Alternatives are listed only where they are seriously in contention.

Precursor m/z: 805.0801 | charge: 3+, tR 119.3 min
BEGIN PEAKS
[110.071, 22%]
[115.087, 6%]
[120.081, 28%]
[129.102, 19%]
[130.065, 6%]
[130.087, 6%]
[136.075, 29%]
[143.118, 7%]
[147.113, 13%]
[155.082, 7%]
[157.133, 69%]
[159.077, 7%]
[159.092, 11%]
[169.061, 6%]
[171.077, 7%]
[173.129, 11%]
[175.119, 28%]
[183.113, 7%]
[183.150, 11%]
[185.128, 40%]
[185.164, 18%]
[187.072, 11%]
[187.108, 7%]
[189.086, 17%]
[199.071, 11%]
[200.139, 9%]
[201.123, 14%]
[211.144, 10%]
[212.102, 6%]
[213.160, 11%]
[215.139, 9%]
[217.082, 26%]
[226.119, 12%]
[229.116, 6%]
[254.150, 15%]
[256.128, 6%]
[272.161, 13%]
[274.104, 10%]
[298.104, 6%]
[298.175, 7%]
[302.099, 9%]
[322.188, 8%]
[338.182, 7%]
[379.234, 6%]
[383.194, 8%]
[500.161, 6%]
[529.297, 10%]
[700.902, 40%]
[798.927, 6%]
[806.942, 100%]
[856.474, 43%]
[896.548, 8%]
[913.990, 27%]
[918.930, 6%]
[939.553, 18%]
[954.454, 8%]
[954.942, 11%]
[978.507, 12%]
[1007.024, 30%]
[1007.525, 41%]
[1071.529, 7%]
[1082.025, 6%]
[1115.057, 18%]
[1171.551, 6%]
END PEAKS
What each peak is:
ion	m/z
imm(F)	120.081
a2	157.133
int EG-28	159.077
int EG-18	169.061
int LS-28	173.129
y1	175.119
int LS-18	183.113
b2	185.128
int VL-28	185.164
int EG	187.072
int SE-28	189.086
int SE-18	199.071
int LS	201.123
int VL	213.160
int SE	217.082
int EV	229.116
b3-18	254.150
b3	272.161
int SEG	274.104
int GED	302.099
b4-18	383.194
y12(2+)	700.902
y14(2+)	806.942
y15(2+)	856.474
y8	896.548
y16(2+)	913.990
y17(2+)	978.507
y18(2+)	1007.024
y18(2+) iso1	1007.525
y20(2+)	1115.057
Call: ALSEGEDVPDNFSRPEVLAVLR - 90%
Formula: C105H169N29O36
Share of listed intensity explained: 68%
Cleavages seen: 10 of 21
Stretches of unproven order: A1-L2, P9-D10, N11-R14, P15-L21

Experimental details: The protease here was trypsin. Instrument = Q Exactive; fragmentation = HCD.